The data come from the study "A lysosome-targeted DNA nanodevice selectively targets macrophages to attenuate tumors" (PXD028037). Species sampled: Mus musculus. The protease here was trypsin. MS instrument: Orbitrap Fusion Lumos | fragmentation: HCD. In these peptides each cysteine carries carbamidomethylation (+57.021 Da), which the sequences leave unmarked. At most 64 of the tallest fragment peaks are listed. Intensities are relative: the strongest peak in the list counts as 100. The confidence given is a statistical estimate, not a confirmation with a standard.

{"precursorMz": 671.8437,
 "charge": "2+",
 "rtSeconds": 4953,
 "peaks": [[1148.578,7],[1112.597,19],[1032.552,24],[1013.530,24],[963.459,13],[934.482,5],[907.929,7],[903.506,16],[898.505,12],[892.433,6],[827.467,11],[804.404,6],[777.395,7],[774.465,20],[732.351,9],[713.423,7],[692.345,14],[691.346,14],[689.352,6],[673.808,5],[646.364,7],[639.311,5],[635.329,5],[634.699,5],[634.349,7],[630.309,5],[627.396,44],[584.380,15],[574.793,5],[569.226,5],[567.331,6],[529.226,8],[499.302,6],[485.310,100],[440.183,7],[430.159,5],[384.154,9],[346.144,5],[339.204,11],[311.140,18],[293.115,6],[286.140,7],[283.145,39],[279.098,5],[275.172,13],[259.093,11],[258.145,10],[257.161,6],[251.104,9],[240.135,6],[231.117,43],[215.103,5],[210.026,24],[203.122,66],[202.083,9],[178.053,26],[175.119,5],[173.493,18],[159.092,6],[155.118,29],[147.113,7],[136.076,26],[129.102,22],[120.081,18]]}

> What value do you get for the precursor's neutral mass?
1341.673 Da, found by subtracting 1.00728 from the m/z and multiplying the difference by 2.

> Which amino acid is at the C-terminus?
Lysine, K.

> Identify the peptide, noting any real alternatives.
FYEEFPINRK
Est. probability: 0.99
Not ruled out: none

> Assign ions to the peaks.
627.396 y(5)
283.145 a(2)
136.076 Y immonium
1032.552 y(8)
129.102 y(1)-H2O
774.465 y(6)
120.081 F immonium
311.140 b(2)
903.506 y(7)
147.113 y(1)
440.183 b(3)
569.226 b(4)
Further peaks fit a co-eluting peptide: VMVDANEVPIQK (2+, m/z 671.86): b(2) 231.117, y(2) 275.172, y(4) 485.310, y(5) 584.380, y(6) 713.423, y(7) 827.467, y(8) 898.505, y(9) 1013.530, y(10) 1112.597